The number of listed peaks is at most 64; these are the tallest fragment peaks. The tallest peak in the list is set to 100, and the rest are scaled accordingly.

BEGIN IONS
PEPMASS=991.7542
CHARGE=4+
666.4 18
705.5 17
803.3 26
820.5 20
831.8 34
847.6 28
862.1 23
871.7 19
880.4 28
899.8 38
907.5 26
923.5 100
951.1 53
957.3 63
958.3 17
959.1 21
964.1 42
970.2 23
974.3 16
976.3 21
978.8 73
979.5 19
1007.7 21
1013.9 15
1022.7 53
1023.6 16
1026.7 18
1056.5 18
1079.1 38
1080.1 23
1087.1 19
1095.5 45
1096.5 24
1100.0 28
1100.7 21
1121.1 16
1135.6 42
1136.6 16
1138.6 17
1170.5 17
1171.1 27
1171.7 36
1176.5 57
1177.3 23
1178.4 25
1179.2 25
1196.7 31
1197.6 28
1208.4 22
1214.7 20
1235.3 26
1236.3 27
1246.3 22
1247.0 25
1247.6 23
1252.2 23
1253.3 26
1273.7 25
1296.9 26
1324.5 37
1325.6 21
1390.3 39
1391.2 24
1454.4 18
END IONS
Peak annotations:
705.5 → y7
820.5 → y8 +D
907.5 → y9 +S
1095.5 → y11 +TS
1196.7 → y12 +T
1324.5 → y14 +GA
862.1 → y17^2+ +NHF
1022.7 → y20^2+ +AHI
1079.1 → y21^2+ +L
1135.6 → y22^2+ +L
1171.1 → y23^2+ +A
1390.3 → y27^2+
1176.5 → y34^3+
666.4 → b6
1056.5 → b10
831.8 → b23^3+
899.8 → b25^3+ +FG
923.5 → b26^3+ +A
957.3 → b27^3+ or b9
1096.5 → y11 M+1
1197.6 → y12 M+1
1325.6 → y14 M+1
Sequence: LPLINDGYAVQ[+0.9840]STSYALLAHINHFGATTSSDSTSGLIK
Confidence: 0.40
Alternative assignments: LPLINDGYAVQSTSYALLAHINHFGATTSSDSTSGLIK picked at isotope +1 (0.30); LPLINDGYAVQSTSYALLAHIN[+0.9840]HFGATTSSDSTSGLIK (0.10); LPLIN[+0.9840]DGYAVQSTSYALLAHINHFGATTSSDSTSGLIK (0.05); another sequence or form (0.15)

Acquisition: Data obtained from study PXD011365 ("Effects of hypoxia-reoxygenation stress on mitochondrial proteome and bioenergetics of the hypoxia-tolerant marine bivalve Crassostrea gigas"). The analysed material came from Magallana gigas. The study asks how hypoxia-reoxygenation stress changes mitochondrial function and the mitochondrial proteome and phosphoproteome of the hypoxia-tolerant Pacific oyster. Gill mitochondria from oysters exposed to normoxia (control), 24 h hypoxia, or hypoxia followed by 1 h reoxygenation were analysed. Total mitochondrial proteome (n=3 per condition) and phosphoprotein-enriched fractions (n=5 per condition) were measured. Experimental condition: material: gill mitochondria; extract: phosphoprotein-enriched mitochondrial proteins. Digestion: trypsin. Fragment m/z values are accurate only to about 0.5.